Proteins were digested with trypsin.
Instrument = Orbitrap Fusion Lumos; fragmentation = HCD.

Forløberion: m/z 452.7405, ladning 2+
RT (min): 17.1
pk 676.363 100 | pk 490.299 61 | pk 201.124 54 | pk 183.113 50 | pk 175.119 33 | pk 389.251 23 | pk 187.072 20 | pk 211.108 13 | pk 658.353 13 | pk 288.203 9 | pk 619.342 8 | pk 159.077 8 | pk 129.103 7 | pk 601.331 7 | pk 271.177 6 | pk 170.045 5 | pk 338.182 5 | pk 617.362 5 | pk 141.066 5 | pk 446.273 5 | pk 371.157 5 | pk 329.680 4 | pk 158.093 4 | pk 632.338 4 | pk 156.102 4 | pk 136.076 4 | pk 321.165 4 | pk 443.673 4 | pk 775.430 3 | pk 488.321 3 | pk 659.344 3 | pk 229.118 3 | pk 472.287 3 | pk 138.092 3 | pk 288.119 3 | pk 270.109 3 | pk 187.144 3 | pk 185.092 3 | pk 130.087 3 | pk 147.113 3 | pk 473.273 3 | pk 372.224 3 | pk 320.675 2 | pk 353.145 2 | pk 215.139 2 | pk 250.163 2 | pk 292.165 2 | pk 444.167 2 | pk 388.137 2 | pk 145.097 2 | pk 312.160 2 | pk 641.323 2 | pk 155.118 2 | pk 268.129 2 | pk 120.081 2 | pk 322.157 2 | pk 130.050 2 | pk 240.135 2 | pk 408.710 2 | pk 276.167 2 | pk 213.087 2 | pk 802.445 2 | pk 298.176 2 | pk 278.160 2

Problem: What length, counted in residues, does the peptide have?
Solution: 8 residues.

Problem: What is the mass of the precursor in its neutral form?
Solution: The value is 903.466 Da, the product of (m/z − 1.00728) and 2.

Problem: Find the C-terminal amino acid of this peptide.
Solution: Arginine, symbol R.

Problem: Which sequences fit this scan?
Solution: EVGETTIR (99%)

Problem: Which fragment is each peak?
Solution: 158.09 y1-NH3, 159.08 int GE-CO, 175.12 y1, 187.07 int GE, 187.14 int TI-CO, 201.12 a2, 211.11 b2-H2O, 215.14 int TI, 229.12 b2, 268.13 b3-H2O, 270.11 int GET-H2O, 271.18 y2-NH3, 288.12 int GET, 288.20 y2, 329.68 y6-H2O^2, 372.22 y3-NH3, 389.25 y3, 472.29 y4-H2O, 473.27 y4-NH3, 490.30 y4, 601.33 y5-H2O, 619.34 y5, 658.35 y6-H2O, 676.36 y6, 775.43 y7

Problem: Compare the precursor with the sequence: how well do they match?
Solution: The calculated m/z equals 452.7404; accordingly, the error equals +0.3 ppm.

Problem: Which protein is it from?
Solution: Iron-only hydrogenase maturation protein HydG (Moth_1734, Q2RHQ4), residues 429 to 436; the same sequence is also encoded elsewhere (other genes: 3).